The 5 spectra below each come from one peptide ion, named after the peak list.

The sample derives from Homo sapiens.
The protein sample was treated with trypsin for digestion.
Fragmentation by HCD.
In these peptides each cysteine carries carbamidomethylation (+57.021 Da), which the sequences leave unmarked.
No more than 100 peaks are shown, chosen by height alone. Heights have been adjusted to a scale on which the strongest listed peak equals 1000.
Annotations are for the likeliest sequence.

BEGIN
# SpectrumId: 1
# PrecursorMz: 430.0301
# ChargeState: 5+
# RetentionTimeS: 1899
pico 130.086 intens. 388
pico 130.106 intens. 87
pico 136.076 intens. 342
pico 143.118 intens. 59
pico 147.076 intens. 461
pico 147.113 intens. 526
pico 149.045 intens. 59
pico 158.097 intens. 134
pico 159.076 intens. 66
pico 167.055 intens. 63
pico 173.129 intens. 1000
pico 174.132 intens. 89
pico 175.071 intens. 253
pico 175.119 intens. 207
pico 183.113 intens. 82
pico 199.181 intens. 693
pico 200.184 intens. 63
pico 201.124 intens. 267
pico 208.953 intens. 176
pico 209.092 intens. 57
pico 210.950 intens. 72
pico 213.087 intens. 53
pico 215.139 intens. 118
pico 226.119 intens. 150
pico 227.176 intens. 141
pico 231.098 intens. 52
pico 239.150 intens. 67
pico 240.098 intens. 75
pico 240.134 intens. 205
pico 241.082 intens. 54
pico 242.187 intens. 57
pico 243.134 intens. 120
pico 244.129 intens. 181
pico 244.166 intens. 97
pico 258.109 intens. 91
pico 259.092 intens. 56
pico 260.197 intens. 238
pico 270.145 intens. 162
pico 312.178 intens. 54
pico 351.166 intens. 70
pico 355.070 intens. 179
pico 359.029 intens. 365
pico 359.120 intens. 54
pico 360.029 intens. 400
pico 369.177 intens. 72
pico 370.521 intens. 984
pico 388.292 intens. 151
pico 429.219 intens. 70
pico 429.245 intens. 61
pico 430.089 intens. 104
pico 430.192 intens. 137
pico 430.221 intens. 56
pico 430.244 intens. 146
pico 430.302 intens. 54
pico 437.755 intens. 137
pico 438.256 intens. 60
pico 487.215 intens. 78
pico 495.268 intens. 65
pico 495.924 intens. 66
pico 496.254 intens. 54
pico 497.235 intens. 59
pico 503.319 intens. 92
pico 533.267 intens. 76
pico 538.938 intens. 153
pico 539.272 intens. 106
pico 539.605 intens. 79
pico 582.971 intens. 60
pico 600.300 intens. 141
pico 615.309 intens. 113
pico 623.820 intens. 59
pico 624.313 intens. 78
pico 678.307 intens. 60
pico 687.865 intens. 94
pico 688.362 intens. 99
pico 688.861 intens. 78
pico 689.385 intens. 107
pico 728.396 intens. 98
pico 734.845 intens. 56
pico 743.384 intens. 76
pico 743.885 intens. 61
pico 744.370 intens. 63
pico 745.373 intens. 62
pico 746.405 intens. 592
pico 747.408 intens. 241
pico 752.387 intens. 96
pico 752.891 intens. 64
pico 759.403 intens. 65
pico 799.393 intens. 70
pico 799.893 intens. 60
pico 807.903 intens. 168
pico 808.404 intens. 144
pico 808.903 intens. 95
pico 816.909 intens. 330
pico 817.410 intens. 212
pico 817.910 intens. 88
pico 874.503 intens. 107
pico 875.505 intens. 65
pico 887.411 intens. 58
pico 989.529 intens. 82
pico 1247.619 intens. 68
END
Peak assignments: 130.086 y1-NH3 | 147.113 y1 | 199.181 a2 | 200.184 a2 M+1 | 227.176 b2 | 242.187 y2-H2O | 260.197 y2 | 359.120 int. GGED | 388.292 y3 | 430.192 int. EN(+0.98)KG | 437.755 y8²⁺ | 438.256 y8²⁺ M+1 | 495.268 y9²⁺ | 503.319 y4 | 615.309 y11-H2O²⁺ | 624.313 y11²⁺ | 688.362 y12²⁺ | 688.861 y12²⁺ M+1 | 689.385 y6 | 728.396 y7-H2O | 743.384 y13-H2O²⁺ | 743.885 y13-H2O²⁺ M+1 | 746.405 y7 | 747.408 y7 M+1 | 752.387 y13²⁺ | 752.891 y13²⁺ M+1 | 807.903 y14-H2O²⁺ | 808.404 y14-H2O²⁺ M+1 | 808.903 y14-H2O²⁺ M+2 | 816.909 y14²⁺ | 817.410 y14²⁺ M+1 | 817.910 y14²⁺ M+2 | 874.503 y8 | 875.505 y8 M+1 | 989.529 y9 | 1247.619 y11
Matches:
1) IISSIEQKEEN(+0.98)KGGEDKLK, probability 0.99

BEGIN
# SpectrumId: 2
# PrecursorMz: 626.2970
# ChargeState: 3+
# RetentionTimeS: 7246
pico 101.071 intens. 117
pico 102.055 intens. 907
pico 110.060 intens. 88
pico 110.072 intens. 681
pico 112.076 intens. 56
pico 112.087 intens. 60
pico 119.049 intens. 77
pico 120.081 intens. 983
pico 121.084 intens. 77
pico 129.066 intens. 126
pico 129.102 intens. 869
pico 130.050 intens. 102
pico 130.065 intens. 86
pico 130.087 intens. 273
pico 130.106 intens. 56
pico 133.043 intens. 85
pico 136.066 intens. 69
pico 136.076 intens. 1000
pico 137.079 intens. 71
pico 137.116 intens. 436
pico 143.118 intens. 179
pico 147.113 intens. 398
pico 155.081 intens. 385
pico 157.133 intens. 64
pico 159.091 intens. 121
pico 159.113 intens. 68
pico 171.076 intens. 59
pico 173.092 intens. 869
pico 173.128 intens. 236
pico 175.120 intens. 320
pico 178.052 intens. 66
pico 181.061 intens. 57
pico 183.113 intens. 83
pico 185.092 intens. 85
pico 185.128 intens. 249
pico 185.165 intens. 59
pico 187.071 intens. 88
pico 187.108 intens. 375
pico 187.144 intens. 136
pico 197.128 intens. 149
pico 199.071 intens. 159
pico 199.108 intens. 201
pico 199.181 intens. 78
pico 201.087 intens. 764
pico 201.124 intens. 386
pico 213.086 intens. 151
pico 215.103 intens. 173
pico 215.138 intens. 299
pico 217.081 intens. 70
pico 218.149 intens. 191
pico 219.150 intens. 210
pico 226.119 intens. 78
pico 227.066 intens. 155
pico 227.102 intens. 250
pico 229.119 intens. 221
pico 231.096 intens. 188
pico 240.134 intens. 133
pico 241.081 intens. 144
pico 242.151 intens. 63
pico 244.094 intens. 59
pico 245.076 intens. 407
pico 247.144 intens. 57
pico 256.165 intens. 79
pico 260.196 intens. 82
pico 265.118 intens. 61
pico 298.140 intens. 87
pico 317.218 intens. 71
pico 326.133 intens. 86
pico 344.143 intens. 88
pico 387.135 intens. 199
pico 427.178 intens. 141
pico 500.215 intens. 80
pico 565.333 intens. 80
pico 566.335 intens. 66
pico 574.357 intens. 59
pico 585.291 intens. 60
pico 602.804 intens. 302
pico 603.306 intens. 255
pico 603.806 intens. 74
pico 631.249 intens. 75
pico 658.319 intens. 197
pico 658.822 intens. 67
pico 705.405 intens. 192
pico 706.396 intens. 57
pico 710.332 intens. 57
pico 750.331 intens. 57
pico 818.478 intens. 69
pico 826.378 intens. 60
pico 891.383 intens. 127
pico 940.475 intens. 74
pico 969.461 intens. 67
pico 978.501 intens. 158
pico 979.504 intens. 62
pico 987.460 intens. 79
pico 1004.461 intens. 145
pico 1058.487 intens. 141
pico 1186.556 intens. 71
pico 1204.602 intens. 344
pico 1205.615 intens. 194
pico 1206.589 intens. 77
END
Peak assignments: 102.055 E immonium | 129.102 y1-H2O | 130.087 y1-NH3 | 133.043 C(cam) immonium | 147.113 y1 | 159.113 y3²⁺ | 173.092 a2 | 201.087 b2 | 201.124 y2-NH3 | 218.149 y2 | 317.218 y3 | 326.133 int. EDV-H2O | 344.143 int. EDV | 387.135 int. PEC | 500.215 int. PECI | 574.357 y5 | 602.804 y10²⁺ | 603.306 y10²⁺ M+1 | 603.806 y10²⁺ M+2 | 658.319 y11-H2O²⁺ | 658.822 y11-H2O²⁺ M+1 | 705.405 y6 | 818.478 y7 | 978.501 y8 | 979.504 y8 M+1 | 1204.602 y10 | 1205.615 y10 M+1
Matches:
1) AEEDVEPECIMEKVAK, probability 0.99

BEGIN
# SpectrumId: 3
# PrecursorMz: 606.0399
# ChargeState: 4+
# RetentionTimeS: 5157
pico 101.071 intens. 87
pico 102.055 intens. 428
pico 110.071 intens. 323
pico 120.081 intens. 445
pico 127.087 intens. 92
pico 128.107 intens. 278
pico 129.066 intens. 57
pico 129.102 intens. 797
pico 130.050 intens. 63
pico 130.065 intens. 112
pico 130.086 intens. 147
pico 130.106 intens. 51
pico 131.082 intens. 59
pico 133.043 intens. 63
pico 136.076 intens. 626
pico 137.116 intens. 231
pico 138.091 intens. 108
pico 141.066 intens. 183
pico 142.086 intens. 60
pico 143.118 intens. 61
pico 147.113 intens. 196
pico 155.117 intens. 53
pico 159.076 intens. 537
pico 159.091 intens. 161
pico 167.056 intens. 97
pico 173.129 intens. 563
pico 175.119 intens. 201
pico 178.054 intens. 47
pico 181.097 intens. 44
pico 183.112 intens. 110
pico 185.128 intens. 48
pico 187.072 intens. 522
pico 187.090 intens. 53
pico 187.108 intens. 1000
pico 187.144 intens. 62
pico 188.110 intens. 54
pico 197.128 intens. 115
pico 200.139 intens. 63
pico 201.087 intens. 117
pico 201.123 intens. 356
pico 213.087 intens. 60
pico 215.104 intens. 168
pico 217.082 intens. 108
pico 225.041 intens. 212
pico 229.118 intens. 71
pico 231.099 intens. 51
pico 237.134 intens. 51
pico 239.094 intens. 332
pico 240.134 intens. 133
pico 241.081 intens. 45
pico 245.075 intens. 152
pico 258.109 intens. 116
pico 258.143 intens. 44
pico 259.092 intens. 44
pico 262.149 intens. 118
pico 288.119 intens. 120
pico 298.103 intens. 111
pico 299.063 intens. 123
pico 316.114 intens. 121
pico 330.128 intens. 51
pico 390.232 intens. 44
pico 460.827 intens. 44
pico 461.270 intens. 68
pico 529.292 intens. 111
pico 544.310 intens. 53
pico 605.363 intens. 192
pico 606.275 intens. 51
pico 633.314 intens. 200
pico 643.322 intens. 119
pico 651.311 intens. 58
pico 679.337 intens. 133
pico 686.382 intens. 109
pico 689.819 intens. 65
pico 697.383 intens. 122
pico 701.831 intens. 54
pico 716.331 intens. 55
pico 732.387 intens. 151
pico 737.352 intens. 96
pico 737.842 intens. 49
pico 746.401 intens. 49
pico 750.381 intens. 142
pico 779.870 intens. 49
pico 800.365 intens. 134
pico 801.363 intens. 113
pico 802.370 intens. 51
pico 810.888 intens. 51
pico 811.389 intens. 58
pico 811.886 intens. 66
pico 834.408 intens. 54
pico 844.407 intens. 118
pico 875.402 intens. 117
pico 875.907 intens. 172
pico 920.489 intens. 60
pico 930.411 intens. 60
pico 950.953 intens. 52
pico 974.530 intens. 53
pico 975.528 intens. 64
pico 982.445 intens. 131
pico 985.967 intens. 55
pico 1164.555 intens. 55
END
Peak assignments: 102.055 E immonium | 110.071 H immonium | 120.081 F immonium | 129.102 y1-H2O | 130.086 y1-NH3 | 147.113 y1 | 173.129 a2 | 183.112 b2-H2O | 187.108 y3-NH3²⁺ | 201.123 b2 | 240.134 b3-H2O | 258.109 int. GEA | 258.143 b3 | 288.119 int. TGE | 298.103 int. EAD-H2O | 316.114 int. EAD | 390.232 y3 | 461.270 y4 | 544.310 y5-CH4SO | 651.311 y12²⁺ | 679.337 y6 | 686.382 y7-CH4SO | 701.831 y13²⁺ | 737.352 y14²⁺ | 750.381 y7 | 810.888 y15²⁺ | 811.389 y15²⁺ M+1 | 811.886 y15²⁺ M+2 | 875.402 y16²⁺ | 875.907 y16²⁺ M+1 | 920.489 y9 | 930.411 b9-H2O | 982.445 y18²⁺ | 1164.555 y11
Matches:
1) VTGEADVEFATHEDAVAAM(+15.99)AKDK, probability 0.90
2) VTGEADVEFATHEDAVAAMSKDK, probability 0.10
The evidence is split between these peptides.

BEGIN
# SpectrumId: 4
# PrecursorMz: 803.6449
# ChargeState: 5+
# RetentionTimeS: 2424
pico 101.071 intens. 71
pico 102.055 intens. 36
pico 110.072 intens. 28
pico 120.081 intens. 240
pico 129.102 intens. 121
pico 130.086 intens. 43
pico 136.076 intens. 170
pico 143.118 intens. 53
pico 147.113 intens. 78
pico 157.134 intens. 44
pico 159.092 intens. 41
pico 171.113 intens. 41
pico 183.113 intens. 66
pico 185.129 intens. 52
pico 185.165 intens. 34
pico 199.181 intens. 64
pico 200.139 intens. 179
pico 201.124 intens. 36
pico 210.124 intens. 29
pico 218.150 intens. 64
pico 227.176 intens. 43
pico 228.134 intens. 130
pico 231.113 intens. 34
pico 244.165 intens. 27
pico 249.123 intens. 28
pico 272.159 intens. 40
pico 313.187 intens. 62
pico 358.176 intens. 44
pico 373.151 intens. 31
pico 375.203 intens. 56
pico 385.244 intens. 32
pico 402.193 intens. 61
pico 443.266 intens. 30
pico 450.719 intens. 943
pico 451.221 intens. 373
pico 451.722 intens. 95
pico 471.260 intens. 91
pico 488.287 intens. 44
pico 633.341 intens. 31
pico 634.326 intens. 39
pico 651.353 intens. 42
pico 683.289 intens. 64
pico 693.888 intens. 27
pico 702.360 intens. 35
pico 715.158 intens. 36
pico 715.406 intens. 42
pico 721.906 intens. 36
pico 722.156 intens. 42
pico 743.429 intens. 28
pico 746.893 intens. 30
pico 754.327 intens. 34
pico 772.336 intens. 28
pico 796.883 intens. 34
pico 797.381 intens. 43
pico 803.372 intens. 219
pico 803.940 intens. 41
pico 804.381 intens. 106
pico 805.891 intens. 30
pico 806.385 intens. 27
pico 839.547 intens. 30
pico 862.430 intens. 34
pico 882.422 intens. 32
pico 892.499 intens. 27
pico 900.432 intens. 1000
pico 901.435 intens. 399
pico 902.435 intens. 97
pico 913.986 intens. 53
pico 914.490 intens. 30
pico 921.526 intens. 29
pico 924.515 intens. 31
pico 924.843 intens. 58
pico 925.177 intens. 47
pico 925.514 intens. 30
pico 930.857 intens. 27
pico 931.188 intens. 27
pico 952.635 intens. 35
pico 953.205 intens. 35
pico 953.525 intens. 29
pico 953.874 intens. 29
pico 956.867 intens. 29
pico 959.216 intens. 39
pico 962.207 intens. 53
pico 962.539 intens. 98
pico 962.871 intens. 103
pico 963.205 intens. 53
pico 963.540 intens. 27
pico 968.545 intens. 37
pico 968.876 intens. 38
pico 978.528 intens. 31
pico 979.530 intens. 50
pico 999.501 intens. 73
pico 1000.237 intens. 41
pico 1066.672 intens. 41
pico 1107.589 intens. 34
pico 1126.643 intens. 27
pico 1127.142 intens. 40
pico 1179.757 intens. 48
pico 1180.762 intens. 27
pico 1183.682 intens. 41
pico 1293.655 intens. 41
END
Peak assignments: 101.071 a1 | 102.055 E immonium | 120.081 F immonium | 129.102 y1-H2O | 130.086 y1-NH3 | 136.076 Y immonium | 143.118 int. GI-CO | 147.113 y1 | 157.134 int. AL-CO | 171.113 int. GI | 185.129 int. AL | 199.181 int. IL-CO | 200.139 a2 | 201.124 y2-NH3 | 210.124 b2-H2O | 218.150 y2 | 227.176 int. IL | 228.134 b2 | 272.159 int. ISA | 358.176 b3-NH3 | 375.203 b3 | 385.244 int. IISA | 402.193 y7²⁺ | 450.719 y8²⁺ | 451.221 y8²⁺ M+1 | 451.722 y8²⁺ M+2 | 471.260 b4-NH3 | 488.287 b4 | 633.341 b5-H2O | 634.326 b5-NH3 | 651.353 b5 | 683.289 int. PPETEE | 796.883 b13-H2O²⁺ | 797.381 b13-NH3²⁺ | 805.891 b13²⁺ | 806.385 b13²⁺ M+1 | 862.430 b14²⁺ | 882.422 y8-H2O | 900.432 y8 | 901.435 y8 M+1 | 902.435 y8 M+2 | 999.501 y9
Matches:
1) QVFLYPEKDEPTYILNIKRGIISALLVPPETEEAK, probability 0.90

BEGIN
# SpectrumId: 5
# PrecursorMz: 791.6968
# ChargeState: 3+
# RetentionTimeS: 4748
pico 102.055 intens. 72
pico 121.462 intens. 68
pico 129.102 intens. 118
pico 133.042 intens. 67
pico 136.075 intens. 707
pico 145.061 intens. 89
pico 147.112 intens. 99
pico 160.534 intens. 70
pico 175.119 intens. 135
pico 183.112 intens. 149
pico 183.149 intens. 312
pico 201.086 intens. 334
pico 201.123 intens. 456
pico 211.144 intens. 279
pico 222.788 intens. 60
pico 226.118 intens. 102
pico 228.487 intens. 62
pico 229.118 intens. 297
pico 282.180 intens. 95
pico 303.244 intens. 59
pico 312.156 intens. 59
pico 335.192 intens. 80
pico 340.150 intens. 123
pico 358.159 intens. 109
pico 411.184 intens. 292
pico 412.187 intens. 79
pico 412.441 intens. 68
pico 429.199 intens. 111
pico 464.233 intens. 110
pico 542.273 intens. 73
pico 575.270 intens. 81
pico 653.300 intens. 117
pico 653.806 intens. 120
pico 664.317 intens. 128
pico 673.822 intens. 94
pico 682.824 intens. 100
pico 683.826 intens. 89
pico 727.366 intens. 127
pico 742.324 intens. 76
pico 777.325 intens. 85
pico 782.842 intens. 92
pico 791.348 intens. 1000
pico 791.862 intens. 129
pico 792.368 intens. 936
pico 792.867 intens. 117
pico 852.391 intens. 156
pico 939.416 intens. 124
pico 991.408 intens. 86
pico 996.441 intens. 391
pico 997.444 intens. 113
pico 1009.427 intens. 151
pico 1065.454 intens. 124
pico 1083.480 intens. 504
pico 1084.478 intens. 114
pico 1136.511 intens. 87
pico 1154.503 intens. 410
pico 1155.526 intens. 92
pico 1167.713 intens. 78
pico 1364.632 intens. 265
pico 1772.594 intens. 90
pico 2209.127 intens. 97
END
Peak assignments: 102.055 a1 | 129.102 y1-H2O | 133.042 C(cam) immonium | 136.075 Y immonium | 145.061 int. SG | 147.112 y1 | 183.149 int. PL-CO | 201.086 int. EA | 201.123 a2 | 211.144 int. PL | 229.118 b2 | 282.180 int. PLA | 335.192 y3 | 340.150 b3-H2O | 358.159 b3 | 411.184 b4-H2O | 412.187 b4-H2O M+1 | 429.199 b4 | 464.233 y4 | 542.273 b5 | 575.270 y5-H2O | 664.317 y6 | 673.822 y14-H2O²⁺ | 682.824 y14²⁺ | 852.391 y8 | 939.416 y9 | 991.408 b9-H2O | 996.441 y10 | 997.444 y10 M+1 | 1009.427 b9 | 1065.454 y11-H2O | 1083.480 y11 | 1084.478 y11 M+1 | 1136.511 y12-H2O | 1154.503 y12 | 1364.632 y14
Matches:
1) EVEALSGCYPLASGSSTAEETSK, probability 0.99